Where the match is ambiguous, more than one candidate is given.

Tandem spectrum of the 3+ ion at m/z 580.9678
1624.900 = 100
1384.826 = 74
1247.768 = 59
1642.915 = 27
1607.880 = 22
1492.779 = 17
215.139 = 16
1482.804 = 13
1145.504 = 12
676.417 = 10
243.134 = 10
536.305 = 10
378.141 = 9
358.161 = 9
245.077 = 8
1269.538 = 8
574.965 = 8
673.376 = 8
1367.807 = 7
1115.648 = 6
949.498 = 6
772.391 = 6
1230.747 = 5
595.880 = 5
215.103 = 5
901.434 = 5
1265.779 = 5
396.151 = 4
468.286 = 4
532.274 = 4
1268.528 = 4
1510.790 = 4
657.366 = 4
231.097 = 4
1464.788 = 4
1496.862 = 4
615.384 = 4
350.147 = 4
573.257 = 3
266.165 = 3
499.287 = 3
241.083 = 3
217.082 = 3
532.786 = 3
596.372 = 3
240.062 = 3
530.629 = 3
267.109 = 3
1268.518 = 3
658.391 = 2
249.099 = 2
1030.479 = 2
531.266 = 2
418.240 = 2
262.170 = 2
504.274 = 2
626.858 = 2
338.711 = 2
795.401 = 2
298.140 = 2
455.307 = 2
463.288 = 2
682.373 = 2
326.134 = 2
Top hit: EEHGGLIR(+6)S(ph)PR(+6)HEK(+4)
How sure: near certain, 99%
Modifications: a heavy SILAC label on R8, phosphorylation on S9, a heavy SILAC label on R11 and a SILAC label on K14
Formula: C57[13C]12H110[2H]4N25O25P
Precursor mass error: +0.4 ppm
Bonds covered: 3 of 13
Protein match: Splicing factor U2AF 65 kDa subunit (U2AF2, P26368)
Protein positions: 71-84
Organism: Homo sapiens
Residues whose order the peaks leave open: G4-S9, P10-K14
Interpreted peaks:
| m/z | ion |
|---|---|
| 231.097 | a2 |
| 241.083 | b2-H2O |
| 249.099 | internal EH-H2O |
| 262.170 | y2-H2O |
| 267.109 | internal EH |
| 338.711 | y5++ |
| 378.141 | b3-H2O |
| 396.151 | b3 |
| 532.786 | b10-H3PO4++ |
| 573.257 | b10-NH3++ |
| 574.965 | prec-H2O+++ |
| 595.880 | y10-H3PO4++ |
| 673.376 | y11++ |
| 676.417 | y5 |
| 682.373 | b12-H3PO4++ |
| 1145.504 | b10-NH3 |
| 1247.768 | y11-H3PO4 |
| 1384.826 | y12-H3PO4 |
| 1464.788 | y12-H2O |
| 1482.804 | y12 |
| 1492.779 | b13-H3PO4 |

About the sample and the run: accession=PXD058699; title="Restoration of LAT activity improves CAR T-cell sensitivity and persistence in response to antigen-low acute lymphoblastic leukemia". Taxonomy: Homo sapiens. enzyme=trypsin. Acquisition instrument: Q Exactive HF-X. Fragments with a clear isotope pattern were recalculated as singly charged ions.